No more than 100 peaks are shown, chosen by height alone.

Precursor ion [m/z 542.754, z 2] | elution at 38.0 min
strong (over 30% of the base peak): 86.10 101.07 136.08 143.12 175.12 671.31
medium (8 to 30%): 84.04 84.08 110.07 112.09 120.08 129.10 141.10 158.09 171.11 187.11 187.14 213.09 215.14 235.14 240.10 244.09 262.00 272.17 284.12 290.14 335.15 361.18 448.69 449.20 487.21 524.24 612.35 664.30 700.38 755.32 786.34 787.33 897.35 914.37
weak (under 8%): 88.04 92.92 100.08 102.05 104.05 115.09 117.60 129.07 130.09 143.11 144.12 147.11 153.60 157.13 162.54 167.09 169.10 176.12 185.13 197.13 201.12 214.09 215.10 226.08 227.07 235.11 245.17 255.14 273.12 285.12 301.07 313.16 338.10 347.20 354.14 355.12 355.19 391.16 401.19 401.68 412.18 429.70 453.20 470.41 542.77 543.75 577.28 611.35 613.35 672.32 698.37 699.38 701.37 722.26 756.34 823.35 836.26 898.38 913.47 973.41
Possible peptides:
- AVQDFYADR	99%
Modified residues: none
Formula: C48H69N13O16
Theoretical neutral mass: 1083.4985 Da
Taxon: Nitrospira moscoviensis
Observed mass: 1083.493 Da
Assignments:
* 84.04 = immonium Q-NH3
* 88.04 = immonium D
* 101.07 = immonium Q
* 112.09 = immonium R-NH3
* 120.08 = immonium F
* 136.08 = immonium Y
* 143.12 = a2
* 144.12 = a2 isotope
* 158.09 = y1-NH3
* 171.11 = b2
* 175.12 = y1
* 176.12 = y1 isotope
* 273.12 = y2-NH3
* 290.14 = y2
* 361.18 = y3
* 391.16 = int(QDF)
* 448.69 = y7-H2O^2
* 449.20 = y7-H2O^2 isotope
* 524.24 = y4
* 671.31 = y5
* 672.32 = y5 isotope
* 786.34 = y6
* 787.33 = y6 isotope

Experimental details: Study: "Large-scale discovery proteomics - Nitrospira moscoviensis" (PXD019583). In terms of species, the sample is from Nitrospira moscoviensis. Digest: trypsin. Recorded on Q Exactive.